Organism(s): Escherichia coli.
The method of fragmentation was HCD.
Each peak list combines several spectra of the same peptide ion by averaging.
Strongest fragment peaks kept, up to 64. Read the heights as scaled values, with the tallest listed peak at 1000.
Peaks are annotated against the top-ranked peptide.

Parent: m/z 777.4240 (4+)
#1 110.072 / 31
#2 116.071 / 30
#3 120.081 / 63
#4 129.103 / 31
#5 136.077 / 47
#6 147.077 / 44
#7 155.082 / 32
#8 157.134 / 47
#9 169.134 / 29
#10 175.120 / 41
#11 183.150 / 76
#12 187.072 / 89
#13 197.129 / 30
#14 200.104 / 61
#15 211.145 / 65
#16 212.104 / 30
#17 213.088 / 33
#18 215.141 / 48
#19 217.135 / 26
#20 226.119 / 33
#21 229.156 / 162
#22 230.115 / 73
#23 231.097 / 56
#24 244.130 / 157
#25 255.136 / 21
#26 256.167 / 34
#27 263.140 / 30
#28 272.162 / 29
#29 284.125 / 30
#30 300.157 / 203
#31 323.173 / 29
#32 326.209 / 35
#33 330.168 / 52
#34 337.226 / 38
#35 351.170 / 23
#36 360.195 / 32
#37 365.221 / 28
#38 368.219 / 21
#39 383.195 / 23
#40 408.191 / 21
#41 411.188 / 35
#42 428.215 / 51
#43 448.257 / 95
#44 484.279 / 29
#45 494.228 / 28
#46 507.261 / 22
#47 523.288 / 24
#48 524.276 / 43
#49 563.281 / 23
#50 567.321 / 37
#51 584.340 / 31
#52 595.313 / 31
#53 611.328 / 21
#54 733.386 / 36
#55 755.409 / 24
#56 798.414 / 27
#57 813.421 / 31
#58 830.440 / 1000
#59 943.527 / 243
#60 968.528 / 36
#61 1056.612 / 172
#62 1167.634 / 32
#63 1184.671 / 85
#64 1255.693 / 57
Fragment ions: 175.12 is y1 +R | 448.26 is y4 +VSS | 563.28 is y5 +D | 733.39 is y7 +GL | 830.44 is y8 +P | 943.53 is y9 +I | 1056.61 is y10 +L | 1184.67 is y11 +Q | 813.42 is y8-NH3 | 1167.63 is y11-NH3 | 155.08 is int. PG | 183.15 is int. IP-CO | 187.07 is int. DA | 200.10 is int. AQ | 211.15 is int. IP | 244.13 is int. KD | 256.17 is int. ALA | 300.16 is int. DAL | 383.20 is int. PGLD
Top hit: AELEQQIQGGKELKDALAQLIPGLDVSSR
How sure: high
Calculated mass: 3105.6670 Da
Backbone bonds with an ion: 8 of 28
Order not shown by the fragments: A1-A18, G23-L24, V26-S28